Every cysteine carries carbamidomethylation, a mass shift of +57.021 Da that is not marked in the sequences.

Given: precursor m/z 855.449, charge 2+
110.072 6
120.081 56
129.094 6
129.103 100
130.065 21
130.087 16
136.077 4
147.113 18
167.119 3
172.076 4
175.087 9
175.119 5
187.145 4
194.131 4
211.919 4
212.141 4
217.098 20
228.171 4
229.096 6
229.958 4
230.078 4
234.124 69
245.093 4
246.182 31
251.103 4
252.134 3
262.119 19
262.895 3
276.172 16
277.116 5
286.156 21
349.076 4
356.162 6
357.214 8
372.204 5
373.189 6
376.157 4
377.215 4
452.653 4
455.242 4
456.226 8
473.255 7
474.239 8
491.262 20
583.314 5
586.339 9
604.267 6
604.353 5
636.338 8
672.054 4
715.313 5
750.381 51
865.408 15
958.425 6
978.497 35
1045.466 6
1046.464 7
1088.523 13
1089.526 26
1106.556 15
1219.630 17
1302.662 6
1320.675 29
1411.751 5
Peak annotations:
* 147.113 = y1 +K
* 246.182 = y2 +V
* 636.338 = y5 +NFE
* 750.381 = y6 +N
* 865.408 = y7 +D
* 978.497 = y8 +L
* 1106.556 = y9 +Q
* 1219.630 = y10 +L
* 1320.675 = y11 +T
* 262.119 = b2 +NF
* 491.262 = b4 +KT
* 604.353 = b5 +L
* 129.103 = y1-H2O
* 130.087 = y1-NH3
* 228.171 = y2-H2O
* 357.214 = y3-H2O
* 1089.526 = y9-NH3
* 1302.662 = y11-H2O
* 245.093 = b2-NH3
* 372.204 = b3-H2O
* 373.189 = b3-NH3
* 473.255 = b4-H2O
* 474.239 = b4-NH3
* 586.339 = b5-H2O
* 234.124 = a2
* 229.096 = NN internal
* 230.078 = DN internal
* 276.172 = FK internal
* 277.116 = FE internal
* 120.081 = immonium F
Sequences that fit: {"NFKTLQLDNNFEVK": 0.99}
Modifications: none | Formula: C77H120N20O24 | Calculated monoisotopic mass: 1708.8784 Da | Matched intensity: 74% | Bond coverage: 10 of 13 | From protein: Pre-mRNA-processing factor 19 (PRPF19, Q9UMS4) | Location: 426-439 | Stretches of unproven order: N1-F2, N10-E12

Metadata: In terms of species, the sample is from Homo sapiens. Protein digestion was performed with trypsin. Fragmentation = HCD.